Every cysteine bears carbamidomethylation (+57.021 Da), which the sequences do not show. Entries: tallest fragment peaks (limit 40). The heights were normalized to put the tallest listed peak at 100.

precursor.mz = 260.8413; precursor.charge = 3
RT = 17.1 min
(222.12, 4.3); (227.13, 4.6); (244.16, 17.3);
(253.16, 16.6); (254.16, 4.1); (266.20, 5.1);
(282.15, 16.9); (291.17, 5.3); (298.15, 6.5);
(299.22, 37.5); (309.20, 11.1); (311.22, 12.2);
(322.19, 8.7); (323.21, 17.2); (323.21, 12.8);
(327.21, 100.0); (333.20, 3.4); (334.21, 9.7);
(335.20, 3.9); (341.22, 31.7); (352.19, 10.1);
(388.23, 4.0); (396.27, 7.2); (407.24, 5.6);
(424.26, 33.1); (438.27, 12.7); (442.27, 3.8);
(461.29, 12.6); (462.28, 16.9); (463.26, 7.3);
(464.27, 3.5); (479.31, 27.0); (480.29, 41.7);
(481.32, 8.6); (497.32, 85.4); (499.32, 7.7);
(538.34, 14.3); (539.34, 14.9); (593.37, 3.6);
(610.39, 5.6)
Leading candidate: LGIRPPK
Confidence in the match: 99%
Elemental formula: C36H65N11O8
Theoretical neutral mass: 779.5018 Da
Error: +0.4 ppm
Matched intensity: 58%
Backbone bonds with an ion: 5 of 6
Source protein: Tail terminator (18, Q9B0A3)
Neutral mass: 779.502 Da
Residues the ladder does not order: P6-K7
Assignments:
- 244.16: y2 +PK
- 341.22: y3 +P
- 497.32: y4 +R
- 610.39: y5 +I
- 334.21: y6^2 +G
- 227.13: y2-NH3
- 323.21: y3-H2O
- 479.31: y4-H2O
- 480.29: y4-NH3
- 593.37: y5-NH3
- 327.21: int(GIR)
- 424.26: int(GIRP)

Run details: The analysed material came from Mycobacterium phage Bxb1. The proteins were cleaved with trypsin. The data come from timsTOF Pro 2.